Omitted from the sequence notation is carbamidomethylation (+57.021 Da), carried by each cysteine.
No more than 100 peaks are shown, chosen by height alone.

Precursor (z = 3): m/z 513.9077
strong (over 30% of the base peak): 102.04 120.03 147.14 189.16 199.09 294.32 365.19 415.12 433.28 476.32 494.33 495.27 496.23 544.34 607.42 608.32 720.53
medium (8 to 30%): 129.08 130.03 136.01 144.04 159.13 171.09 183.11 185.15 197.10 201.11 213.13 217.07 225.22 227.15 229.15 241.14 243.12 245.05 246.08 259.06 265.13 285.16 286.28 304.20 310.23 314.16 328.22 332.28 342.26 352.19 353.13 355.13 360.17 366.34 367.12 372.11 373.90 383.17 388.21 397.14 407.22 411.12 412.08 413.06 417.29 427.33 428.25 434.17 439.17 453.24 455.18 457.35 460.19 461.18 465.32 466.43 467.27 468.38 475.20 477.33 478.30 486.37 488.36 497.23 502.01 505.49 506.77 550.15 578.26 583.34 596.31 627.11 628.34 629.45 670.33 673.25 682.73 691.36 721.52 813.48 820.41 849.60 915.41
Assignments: y1 +K = 147.14, y2 +F = 294.32, y3 +A = 365.19, y4 +E = 494.33, y5 +I = 607.42, y6 +L = 720.53, y7 +E = 849.60, b2 +DT = 217.07, b3 +D = 332.28, b4 +T = 433.28, b6 +EE = 691.36, b7 +E = 820.41, b8^2+ +L = 467.27, b2-H2O = 199.09, b3-H2O = 314.16, b4-H2O = 415.12, b5-H2O = 544.34, a2 = 189.16, a3 or y5^2+ = 304.20, imm(F) = 120.03, y5 isotope = 608.32, y6 isotope = 721.52
Match: DTDTEEELIEAFK [secure, 99%]
Mods: none
Elemental formula: C66H102N14O28
Monoisotopic mass: 1538.6988 Da
Precursor error: +1.6 ppm
Bond coverage: 10 of 12
Species: Toxoplasma gondii
Order not fixed by the main ion series: D1-T2

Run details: Sample species: Toxoplasma gondii. Proteolysis was carried out with trypsin. Instrument | Orbitrap Eclipse. Fragments were measured at unit resolution, so match them within 0.5 m/z.